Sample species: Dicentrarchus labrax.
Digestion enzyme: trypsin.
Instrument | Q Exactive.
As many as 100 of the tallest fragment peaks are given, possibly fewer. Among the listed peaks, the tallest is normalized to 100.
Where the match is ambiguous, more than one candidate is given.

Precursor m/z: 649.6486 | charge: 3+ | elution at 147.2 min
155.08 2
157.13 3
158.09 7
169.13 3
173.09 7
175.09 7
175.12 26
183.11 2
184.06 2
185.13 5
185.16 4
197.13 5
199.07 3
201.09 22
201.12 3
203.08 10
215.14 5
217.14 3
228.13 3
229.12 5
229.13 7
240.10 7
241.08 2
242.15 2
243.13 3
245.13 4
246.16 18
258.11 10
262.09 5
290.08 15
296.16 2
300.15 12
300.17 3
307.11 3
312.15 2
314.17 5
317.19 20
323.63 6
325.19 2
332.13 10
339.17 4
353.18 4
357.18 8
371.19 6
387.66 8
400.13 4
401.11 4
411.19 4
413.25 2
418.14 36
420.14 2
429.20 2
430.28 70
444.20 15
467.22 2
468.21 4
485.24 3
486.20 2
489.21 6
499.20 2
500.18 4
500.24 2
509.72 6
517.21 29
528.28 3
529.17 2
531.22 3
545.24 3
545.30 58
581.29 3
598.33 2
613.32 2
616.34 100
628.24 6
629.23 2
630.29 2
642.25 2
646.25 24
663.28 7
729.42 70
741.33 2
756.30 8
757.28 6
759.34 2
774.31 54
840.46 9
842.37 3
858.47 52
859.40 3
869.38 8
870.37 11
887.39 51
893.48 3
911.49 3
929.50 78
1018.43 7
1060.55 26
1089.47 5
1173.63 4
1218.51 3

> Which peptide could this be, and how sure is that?
C(cam)EQVEQLMAELADLAAR
Est. probability: 0.99
Next best: none in contention

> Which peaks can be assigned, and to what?
int LA-CO 157.13
y1-NH3 158.09
int AE-CO 173.09
int MA-CO 175.09
y1 175.12
int LA 185.13
int AE 201.09
int VE-CO 201.12
int MA 203.08
int EL-CO 215.14
int LM-CO 217.14
int QV 228.13
int VE 229.12
y2-NH3 229.13
int EQ-H2O 240.10
int QL 242.15
int EL 243.13
int LM 245.13
y2 246.16
int EQ 258.11
a2 262.09
b2 290.08
int AEL-H2O 296.16
int LAD 300.15
y3-NH3 300.17
int AEL 314.17
y3 317.19
int MAE 332.13
int EQV-H2O 339.17
int EQL-H2O 353.18
int EQV 357.18
int EQL 371.19
b3-H2O 400.13
b3-NH3 401.11
y4-NH3 413.25
b3 418.14
int ELAD 429.20
y4 430.28
int QVEQ 485.24
a4 489.21
b4-H2O 499.20
b4-NH3 500.18
b4 517.21
y5-NH3 528.28
y5 545.30
y6-H2O 598.33
y6 616.34
b5-H2O 628.24
b5 646.25
y7 729.42
b6-H2O 756.30
b6-NH3 757.28
b6 774.31
y8-H2O 840.46
y8 858.47
a7 859.40
b7-H2O 869.38
b7-NH3 870.37
b7 887.39
y9-H2O 911.49
y9 929.50
b8 1018.43
y10 1060.55
b9 1089.47
y11 1173.63
b10 1218.51

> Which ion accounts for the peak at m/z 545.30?
That's y5 at m/z 545.30, in other words the last 5 residues (DLAAR), charge 1+.

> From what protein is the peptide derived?
Vinculin (VCL, E6ZHG1), residues 557 to 573; the same sequence is also encoded elsewhere (other genes: 1).

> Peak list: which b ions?
b2, b3, b4, b5, b6, b7, b8, b9 and b10.

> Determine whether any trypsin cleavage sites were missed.
No, none.